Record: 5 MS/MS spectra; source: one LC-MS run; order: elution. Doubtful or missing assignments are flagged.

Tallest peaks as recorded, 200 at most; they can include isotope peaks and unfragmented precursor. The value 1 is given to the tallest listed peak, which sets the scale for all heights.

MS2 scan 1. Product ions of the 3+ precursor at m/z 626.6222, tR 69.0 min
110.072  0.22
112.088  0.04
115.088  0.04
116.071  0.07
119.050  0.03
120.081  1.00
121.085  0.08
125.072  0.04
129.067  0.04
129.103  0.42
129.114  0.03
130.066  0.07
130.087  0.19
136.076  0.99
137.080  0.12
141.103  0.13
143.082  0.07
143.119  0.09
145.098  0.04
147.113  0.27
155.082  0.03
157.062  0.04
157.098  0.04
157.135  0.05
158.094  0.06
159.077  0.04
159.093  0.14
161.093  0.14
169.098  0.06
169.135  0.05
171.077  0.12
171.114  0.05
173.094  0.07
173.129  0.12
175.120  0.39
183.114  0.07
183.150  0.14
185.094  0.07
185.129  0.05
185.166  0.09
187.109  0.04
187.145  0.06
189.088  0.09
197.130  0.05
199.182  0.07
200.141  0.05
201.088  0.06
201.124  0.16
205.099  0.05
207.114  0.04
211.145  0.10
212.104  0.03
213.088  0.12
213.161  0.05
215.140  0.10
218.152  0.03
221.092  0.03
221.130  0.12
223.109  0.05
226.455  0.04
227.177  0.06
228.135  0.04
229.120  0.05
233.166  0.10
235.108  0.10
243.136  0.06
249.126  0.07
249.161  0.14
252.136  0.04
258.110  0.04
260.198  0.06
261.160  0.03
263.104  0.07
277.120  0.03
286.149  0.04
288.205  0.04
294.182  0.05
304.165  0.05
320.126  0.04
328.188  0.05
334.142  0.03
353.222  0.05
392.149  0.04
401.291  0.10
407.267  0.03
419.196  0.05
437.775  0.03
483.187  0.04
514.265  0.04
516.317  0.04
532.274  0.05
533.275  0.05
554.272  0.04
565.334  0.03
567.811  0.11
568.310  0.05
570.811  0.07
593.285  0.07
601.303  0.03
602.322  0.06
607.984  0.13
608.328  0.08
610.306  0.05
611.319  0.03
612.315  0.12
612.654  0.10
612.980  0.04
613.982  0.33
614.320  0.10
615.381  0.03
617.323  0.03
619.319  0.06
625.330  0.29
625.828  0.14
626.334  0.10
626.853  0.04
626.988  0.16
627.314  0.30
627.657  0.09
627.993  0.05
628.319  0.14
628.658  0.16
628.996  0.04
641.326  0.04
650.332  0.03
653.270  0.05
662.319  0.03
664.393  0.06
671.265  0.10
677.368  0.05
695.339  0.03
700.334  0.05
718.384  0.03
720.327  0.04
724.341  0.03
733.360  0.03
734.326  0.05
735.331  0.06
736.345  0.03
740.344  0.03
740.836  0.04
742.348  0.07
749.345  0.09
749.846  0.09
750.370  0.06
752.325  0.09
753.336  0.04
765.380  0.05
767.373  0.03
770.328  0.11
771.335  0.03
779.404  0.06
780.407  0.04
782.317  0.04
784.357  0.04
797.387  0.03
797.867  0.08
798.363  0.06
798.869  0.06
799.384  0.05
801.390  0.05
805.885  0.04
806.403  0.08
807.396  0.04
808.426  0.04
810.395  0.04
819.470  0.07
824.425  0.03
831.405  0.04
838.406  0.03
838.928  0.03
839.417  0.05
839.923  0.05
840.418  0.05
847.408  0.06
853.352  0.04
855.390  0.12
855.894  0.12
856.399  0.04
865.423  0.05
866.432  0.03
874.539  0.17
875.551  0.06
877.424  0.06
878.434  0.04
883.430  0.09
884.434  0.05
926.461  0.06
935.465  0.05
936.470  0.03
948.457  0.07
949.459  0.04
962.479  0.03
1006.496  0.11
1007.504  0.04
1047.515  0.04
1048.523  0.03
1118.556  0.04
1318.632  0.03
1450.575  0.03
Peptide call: APDFEAEAVFDQEFIK with a sodium ion in place of a proton (+21.982 Da); the site is not settled
Reliability: 40%
Other contenders: none
Interpreted peaks: imm. F 120.08 | imm. F isotope 121.09 | y1-H2O 129.10 | y1-NH3 130.09 | a2 141.10 | y1 147.11 | b2 169.10 | y2 260.20 | y3 407.27 | y12^2+ 724.34 | y6-NH3 784.36 | y14^2+ 855.39 | y14^2+ isotope 855.89 | y14^2+ 2nd isotope 856.40 | y7 948.46 | y7 isotope 949.46 | y8 1047.52 | y8 isotope 1048.52 | y9 1118.56 | y11 1318.63

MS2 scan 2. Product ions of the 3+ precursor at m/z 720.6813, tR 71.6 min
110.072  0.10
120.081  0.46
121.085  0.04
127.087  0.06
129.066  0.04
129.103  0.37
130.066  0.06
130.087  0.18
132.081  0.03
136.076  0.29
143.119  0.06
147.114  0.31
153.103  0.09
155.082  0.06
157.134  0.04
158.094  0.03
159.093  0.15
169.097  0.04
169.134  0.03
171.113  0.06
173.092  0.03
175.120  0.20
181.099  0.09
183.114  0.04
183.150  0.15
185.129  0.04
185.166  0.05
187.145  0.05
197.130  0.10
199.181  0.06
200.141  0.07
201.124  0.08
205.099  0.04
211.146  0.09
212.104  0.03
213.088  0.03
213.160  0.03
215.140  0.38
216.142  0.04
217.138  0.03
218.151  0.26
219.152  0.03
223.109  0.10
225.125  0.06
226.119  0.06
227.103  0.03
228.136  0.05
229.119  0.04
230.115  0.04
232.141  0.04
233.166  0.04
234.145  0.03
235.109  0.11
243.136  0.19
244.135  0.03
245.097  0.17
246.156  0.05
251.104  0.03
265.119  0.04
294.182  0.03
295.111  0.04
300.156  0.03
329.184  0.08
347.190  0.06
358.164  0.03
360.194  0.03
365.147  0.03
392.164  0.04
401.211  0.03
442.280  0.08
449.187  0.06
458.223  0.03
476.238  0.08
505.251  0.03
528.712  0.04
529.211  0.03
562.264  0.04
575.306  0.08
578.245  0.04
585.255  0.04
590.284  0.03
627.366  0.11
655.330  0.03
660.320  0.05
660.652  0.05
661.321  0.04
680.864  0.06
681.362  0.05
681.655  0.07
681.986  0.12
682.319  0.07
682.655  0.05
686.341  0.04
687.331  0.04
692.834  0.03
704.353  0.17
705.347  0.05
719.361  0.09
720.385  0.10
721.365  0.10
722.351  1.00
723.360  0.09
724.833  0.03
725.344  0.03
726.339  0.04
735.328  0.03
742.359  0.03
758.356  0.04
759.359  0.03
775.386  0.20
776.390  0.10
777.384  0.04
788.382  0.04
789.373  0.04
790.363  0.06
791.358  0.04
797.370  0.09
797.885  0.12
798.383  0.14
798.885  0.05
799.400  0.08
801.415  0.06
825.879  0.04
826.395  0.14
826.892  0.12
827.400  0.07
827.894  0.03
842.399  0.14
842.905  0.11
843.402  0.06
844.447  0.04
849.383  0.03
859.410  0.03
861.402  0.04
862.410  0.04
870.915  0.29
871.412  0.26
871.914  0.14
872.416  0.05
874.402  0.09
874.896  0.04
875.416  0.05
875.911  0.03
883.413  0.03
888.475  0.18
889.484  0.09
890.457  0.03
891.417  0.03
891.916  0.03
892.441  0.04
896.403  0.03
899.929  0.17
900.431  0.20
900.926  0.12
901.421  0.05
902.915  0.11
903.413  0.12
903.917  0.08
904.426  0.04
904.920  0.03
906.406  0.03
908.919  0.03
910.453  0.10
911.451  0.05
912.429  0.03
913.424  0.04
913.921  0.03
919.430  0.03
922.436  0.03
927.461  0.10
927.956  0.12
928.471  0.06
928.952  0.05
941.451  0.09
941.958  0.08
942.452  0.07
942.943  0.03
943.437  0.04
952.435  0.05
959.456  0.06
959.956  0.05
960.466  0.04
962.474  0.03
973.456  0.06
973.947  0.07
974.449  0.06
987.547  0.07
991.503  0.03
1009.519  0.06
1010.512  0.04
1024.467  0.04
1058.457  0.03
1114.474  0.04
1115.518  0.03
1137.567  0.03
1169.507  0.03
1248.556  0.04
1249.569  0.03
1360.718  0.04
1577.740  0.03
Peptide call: ELIGPAM(+15.99)YFGLMGDGQPIGR with a sodium ion in place of a proton (+21.982 Da); the site is not settled
Reliability: 65%
Other contenders: none
Interpreted peaks: imm. F 120.08 | imm. F isotope 121.09 | imm. Y 136.08 | y1-NH3 158.09 | y1 175.12 | a2 215.14 | a2 isotope 216.14 | b2-H2O 225.13 | int(GPA) 226.12 | y2 232.14 | b2 243.14 | y4 442.28 | int(AM(+15.99)YF) 529.21 | y6 627.37 | y14-CH4SO^2+ 758.36 | y14^2+ 790.36 | y15^2+ 825.88 | y17-CH4SO^2+ 870.92 | y17-CH4SO^2+ isotope 871.41 | y17-CH4SO^2+ 2nd isotope 871.91 | y17-CH4SO^2+ 3rd isotope 872.42 | y16^2+ 874.40 | y17^2+ 902.92 | y17^2+ isotope 903.41 | y17^2+ 2nd isotope 903.92 | y17^2+ 3rd isotope 904.43 | y18-CH4SO^2+ 927.46 | y18-CH4SO^2+ isotope 927.96 | y9 952.44 | y18^2+ 959.46 | y18^2+ isotope 959.96 | y18^2+ 2nd isotope 960.47

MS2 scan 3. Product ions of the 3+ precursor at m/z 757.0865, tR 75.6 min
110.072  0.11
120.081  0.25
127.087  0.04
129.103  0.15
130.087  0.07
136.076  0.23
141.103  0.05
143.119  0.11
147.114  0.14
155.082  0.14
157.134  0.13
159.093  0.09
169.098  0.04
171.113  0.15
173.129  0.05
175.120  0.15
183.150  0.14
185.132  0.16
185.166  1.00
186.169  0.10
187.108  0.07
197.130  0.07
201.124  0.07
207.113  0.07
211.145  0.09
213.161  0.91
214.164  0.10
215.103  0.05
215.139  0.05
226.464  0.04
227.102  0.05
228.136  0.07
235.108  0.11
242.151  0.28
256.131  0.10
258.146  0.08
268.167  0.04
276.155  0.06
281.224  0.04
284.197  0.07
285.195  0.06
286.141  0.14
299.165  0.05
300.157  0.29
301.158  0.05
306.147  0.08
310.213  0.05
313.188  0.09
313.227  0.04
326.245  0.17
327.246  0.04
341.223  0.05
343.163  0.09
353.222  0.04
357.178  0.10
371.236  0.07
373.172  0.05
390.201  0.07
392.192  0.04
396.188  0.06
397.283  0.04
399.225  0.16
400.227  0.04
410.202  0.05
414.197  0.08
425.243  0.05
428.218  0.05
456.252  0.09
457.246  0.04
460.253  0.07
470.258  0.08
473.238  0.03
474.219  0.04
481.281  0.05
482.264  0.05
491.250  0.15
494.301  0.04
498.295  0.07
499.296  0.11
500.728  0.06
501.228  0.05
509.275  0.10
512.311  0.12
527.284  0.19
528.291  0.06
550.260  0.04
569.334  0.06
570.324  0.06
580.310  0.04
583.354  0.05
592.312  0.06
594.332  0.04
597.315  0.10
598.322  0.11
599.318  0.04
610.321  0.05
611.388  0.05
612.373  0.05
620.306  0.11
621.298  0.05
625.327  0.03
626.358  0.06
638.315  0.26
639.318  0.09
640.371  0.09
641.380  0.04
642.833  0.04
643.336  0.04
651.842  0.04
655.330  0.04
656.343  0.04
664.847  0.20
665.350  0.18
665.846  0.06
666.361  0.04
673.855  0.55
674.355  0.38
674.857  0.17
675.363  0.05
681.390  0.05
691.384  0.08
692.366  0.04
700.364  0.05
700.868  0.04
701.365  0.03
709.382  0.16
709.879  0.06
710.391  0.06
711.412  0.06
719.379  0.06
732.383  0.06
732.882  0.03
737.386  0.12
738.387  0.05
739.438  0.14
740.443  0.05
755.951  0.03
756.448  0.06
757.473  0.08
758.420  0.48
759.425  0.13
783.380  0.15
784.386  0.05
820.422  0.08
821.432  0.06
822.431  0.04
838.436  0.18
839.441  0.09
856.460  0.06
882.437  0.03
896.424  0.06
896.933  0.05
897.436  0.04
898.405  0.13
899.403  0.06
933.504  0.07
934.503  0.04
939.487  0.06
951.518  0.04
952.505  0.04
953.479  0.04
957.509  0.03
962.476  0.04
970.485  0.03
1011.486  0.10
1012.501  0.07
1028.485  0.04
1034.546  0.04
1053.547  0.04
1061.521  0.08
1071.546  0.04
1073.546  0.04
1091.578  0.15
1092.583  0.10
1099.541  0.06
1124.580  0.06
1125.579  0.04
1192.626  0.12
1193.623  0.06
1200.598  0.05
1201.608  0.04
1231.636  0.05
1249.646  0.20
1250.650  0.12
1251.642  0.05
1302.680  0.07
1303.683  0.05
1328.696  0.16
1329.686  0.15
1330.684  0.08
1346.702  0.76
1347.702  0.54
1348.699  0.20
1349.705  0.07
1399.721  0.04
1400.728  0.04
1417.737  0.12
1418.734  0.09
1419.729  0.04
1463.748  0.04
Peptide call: LVIADVAGLAPGTGT(-18.01)LTVFTNEK
Reliability: 60%
Other contenders: LVIADVAGLAPGTGTLT(-18.01)VFTNEK [10%]; LVIADVAGLAPGT(-18.01)GTLTVFTNEK [10%]
Too few site-determining ions to place the modification firmly.
Interpreted peaks (best match): imm. F 120.08 | int(PG-CO) 127.09 | y1-H2O 129.10 | y1-NH3 130.09 | int(AP-CO) 141.10 | int(VA-CO) 143.12 | y1 147.11 | int(PG) 155.08 | int(AP) 169.10 | int(VA) 171.11 | int(TV-CO) 173.13 | a2 185.17 | a2 isotope 186.17 | int(DV-CO) 187.11 | int(T(-18.01)L) 197.13 | int(TV) 201.12 | b2 213.16 | b2 isotope 214.16 | int(DV) 215.10 | int(LT) 215.14 | int(VAG) 228.14 | int(AGL) 242.15 | int(PGT) 256.13 | y2-H2O 258.15 | y2 276.16 | int(VIA) 284.20 | int(ADV) 286.14 | int(IAD) 300.16 | int(IAD) isotope 301.16 | int(AGLA) 313.19 | b3 326.25 | b3 isotope 327.25 | int(DVAG) 343.16 | int(ADVA) 357.18 | y3-NH3 373.17 | y3 390.20 | int(PGTGT(-18.01)) 396.19 | b4 397.28 | int(VIAD) 399.23 | int(VIAD) isotope 400.23 | y4-H2O 473.24 | y4-NH3 474.22 | y4 491.25 | b5-H2O 494.30 | int(PGTGT(-18.01)L) 509.28 | b5 512.31 | y5-H2O 620.31 | y12^2+ 625.33 | y5 638.32 | y5 isotope 639.32 | y13-H2O^2+ 664.85 | y13-H2O^2+ isotope 665.35 | y13-H2O^2+ 2nd isotope 665.85 | y13^2+ 673.86 | y13^2+ isotope 674.36 | y13^2+ 2nd isotope 674.86 | y13^2+ 3rd isotope 675.36 | y14-H2O^2+ 700.36 | y14-H2O^2+ isotope 700.87 | y14-H2O^2+ 2nd isotope 701.37 | y6-H2O 719.38 | y6 737.39 | y6 isotope 738.39 | b8 739.44 | b8 isotope 740.44 | y7-H2O 820.42 | y7-H2O isotope 821.43 | y7-H2O 2nd isotope 822.43 | y7 838.44 | y7 isotope 839.44 | y8-H2O 933.50 | y8-H2O isotope 934.50 | y8 951.52 | y10 1091.58 | y10 isotope 1092.58 | y11 1192.63 | y11 isotope 1193.62 | y12-H2O 1231.64 | y12 1249.65 | y12 isotope 1250.65 | y12 2nd isotope 1251.64 | y13-H2O 1328.70 | y13 1346.70 | y13 isotope 1347.70 | y13 2nd isotope 1348.70 | y13 3rd isotope 1349.71 | y14-H2O 1399.72 | y14-H2O isotope 1400.73 | y14 1417.74 | y14 isotope 1418.73 | y14 2nd isotope 1419.73

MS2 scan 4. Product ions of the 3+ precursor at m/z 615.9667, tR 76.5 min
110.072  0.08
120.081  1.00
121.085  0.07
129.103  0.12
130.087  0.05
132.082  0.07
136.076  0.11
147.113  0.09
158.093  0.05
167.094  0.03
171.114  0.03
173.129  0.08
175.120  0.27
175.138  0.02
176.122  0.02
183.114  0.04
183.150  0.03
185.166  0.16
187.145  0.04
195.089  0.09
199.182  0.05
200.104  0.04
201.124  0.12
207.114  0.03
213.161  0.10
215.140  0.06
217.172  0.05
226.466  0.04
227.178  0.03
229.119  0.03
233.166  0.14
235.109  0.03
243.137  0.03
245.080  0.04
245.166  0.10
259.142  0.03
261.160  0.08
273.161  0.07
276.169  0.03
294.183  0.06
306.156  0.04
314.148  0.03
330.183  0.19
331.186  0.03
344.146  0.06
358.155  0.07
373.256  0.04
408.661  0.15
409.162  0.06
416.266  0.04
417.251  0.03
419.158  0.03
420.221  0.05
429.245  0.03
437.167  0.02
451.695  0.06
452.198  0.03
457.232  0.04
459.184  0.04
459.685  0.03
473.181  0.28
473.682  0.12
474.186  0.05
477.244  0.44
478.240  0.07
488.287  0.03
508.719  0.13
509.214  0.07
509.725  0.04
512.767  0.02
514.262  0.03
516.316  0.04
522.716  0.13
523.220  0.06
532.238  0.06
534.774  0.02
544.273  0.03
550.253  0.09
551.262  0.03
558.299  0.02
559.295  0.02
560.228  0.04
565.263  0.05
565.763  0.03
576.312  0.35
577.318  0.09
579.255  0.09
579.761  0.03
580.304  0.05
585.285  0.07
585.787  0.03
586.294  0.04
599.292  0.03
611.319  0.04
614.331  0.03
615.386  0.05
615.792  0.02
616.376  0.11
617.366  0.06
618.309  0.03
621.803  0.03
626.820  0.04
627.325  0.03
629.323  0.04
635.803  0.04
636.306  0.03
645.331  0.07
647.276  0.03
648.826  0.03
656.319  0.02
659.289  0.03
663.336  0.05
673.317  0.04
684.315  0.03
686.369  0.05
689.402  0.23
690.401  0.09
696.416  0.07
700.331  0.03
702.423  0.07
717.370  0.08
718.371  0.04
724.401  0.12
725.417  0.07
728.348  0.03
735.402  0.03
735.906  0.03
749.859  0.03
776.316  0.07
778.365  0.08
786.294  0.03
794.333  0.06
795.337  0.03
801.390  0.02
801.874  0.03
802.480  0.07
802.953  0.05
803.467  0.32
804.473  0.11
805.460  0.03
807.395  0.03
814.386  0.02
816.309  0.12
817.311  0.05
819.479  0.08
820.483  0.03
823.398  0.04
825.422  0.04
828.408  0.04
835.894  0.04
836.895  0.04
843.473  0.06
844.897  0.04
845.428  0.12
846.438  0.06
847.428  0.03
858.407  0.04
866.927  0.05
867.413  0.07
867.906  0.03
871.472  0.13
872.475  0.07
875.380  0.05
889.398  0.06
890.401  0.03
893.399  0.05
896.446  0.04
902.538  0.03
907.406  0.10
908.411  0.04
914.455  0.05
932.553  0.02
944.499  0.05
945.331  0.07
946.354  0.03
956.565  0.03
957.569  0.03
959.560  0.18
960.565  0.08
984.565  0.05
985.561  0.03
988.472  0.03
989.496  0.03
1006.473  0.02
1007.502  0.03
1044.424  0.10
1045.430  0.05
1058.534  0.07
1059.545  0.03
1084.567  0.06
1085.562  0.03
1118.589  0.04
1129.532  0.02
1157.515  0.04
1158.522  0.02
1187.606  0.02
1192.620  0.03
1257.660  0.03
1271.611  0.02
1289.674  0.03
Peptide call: LSFSDIDEVILVGGSTR plus a calcium ion in place of two protons (+37.947 Da), site not determined
Reliability: 90%
Other contenders: none
Interpreted peaks: imm. F 120.08 | imm. F isotope 121.09 | y1-NH3 158.09 | a2 173.13 | y1 175.12 | y1 isotope 176.12 | b2-H2O 183.11 | b2 201.12 | y2-NH3 259.14 | y2 276.17 | b3-H2O 330.18 | b3-H2O isotope 331.19 | y4 420.22 | int(SFSD) 437.17 | y5 477.24 | b5-H2O 532.24 | b5 550.25 | b5 isotope 551.26 | y6-H2O 558.30 | y6 576.31 | y6 isotope 577.32 | b6-H2O 645.33 | y12^2+ 648.83 | b6 663.34 | y7 689.40 | y7 isotope 690.40 | y14^2+ 749.86 | y8 802.48 | y15-H2O^2+ 814.39 | b7 816.31 | b7 isotope 817.31 | y15^2+ 823.40 | y16-NH3^2+ 858.41 | b9 1044.42 | b9 isotope 1045.43 | b10 1157.52 | b10 isotope 1158.52

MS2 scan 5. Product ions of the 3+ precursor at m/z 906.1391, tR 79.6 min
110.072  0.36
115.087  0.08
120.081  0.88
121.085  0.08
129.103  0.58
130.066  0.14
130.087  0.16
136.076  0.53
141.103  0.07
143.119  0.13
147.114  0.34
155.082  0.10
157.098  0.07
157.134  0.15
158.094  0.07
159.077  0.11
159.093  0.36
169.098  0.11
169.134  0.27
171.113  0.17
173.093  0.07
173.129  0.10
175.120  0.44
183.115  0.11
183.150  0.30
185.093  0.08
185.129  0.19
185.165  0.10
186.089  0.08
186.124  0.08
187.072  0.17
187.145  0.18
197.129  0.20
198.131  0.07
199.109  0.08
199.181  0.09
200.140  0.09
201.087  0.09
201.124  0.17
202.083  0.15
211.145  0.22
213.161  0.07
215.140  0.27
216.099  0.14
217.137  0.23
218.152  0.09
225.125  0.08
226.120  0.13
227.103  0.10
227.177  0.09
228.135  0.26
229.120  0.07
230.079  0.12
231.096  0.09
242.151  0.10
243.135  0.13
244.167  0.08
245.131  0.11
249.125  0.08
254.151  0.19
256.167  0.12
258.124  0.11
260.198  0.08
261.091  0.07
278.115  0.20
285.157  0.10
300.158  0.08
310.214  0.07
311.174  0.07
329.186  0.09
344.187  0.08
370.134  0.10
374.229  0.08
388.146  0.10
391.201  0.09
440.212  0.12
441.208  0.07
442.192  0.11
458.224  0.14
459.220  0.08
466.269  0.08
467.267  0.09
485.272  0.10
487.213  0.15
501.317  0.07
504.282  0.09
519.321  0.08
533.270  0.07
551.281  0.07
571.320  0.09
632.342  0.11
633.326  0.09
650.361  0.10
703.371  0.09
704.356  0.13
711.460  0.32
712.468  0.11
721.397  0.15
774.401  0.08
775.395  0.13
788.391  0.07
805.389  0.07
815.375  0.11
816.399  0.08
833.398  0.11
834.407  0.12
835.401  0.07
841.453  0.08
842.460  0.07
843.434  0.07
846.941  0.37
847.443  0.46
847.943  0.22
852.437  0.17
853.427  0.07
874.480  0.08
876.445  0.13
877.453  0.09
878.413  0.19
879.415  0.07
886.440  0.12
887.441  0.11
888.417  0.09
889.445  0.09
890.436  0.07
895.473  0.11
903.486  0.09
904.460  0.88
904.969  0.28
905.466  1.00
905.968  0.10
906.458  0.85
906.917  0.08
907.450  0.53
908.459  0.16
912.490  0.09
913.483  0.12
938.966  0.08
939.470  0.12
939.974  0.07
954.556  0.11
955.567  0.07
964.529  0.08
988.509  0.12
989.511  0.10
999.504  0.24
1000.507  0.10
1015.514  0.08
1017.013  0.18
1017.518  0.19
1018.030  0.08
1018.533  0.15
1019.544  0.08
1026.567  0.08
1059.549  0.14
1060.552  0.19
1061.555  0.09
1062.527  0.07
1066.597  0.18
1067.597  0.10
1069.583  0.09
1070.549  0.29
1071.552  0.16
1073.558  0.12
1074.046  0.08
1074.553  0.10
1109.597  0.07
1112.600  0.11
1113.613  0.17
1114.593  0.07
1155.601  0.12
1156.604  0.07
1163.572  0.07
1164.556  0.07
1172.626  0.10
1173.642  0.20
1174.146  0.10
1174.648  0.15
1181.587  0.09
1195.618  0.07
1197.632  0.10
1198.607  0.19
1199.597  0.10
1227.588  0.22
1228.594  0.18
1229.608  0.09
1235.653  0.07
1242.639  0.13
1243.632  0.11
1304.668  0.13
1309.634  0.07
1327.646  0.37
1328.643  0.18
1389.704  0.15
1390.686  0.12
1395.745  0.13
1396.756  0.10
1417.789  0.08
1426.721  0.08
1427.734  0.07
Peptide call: LNTEILGVSVDSVFSHLAW(+15.99)VQTER
Reliability: 35%
Other contenders: INTEILGVSVDSVFSHLAW(+15.99)VQTER [5%]
Leucine and isoleucine cannot be told apart here.
Interpreted peaks (best match): imm. H 110.07 | imm. F 120.08 | imm. F isotope 121.09 | y1-NH3 158.09 | imm. W 159.09 | y1 175.12 | a2 200.14 | b2 228.14 | b3-H2O 311.17 | b3 329.19 | int(TEI) 344.19 | b4-H2O 440.21 | b4-NH3 441.21 | b4 458.22 | y4 533.27 | b5 571.32 | y5 632.34 | y13^2+ 788.39 | y6-H2O 816.40 | y6 834.41 | y15-H2O^2+ 886.44 | y7-NH3 888.42 | y16^2+ 938.97 | y16^2+ isotope 939.47 | y16^2+ 2nd isotope 939.97 | y17^2+ 988.51 | y18^2+ 1017.01 | y18^2+ isotope 1017.52 | y19^2+ 1073.56 | y9 1155.60 | y9 isotope 1156.60 | b22-NH3^2+ 1198.61 | y10 1242.64 | y10 isotope 1243.63 | y11 1389.70

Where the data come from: Proteins were subjected to digestion with trypsin. These are HCD spectra.